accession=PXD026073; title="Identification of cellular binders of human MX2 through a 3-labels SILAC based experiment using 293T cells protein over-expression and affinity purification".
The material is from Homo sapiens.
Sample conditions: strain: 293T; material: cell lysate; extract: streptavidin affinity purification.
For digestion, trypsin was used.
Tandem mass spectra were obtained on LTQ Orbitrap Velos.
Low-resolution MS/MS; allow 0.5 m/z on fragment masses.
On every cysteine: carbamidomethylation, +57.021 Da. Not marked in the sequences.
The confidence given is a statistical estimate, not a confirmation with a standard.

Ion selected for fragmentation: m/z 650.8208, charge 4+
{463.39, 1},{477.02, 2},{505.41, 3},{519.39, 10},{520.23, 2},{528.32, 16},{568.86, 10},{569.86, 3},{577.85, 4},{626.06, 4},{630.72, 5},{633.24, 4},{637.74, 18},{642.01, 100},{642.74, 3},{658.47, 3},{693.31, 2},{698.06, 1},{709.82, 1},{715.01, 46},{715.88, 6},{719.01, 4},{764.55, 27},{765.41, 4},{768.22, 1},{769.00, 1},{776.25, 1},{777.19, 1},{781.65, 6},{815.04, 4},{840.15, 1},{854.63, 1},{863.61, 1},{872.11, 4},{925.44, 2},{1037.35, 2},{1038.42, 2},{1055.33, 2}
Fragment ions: 528.32 [b9-H2O++]; 658.47 [y11++]; 715.01 [y12++]; 764.55 [y13++]; 815.04 [y14++]; 872.11 [y15++]
Sequence: EENK(+8.01)SDM(+15.99)NTVLNYIFSHAQVTK(+8.01) (confidence 0.90)
Mods: a heavy SILAC label on K4, oxidation on M7 and a heavy SILAC label on K22; Theoretical neutral mass: 2599.2559 Da; Error: -0.7 ppm; Matched intensity: 32%; Bond coverage: 5 of 21; Source protein: Acetyl-CoA carboxylase 1 (ACACA, Q13085); Taxon: Homo sapiens; Precursor neutral mass: 2599.254 Da; Order taken from the database: E1-M7, N12-K22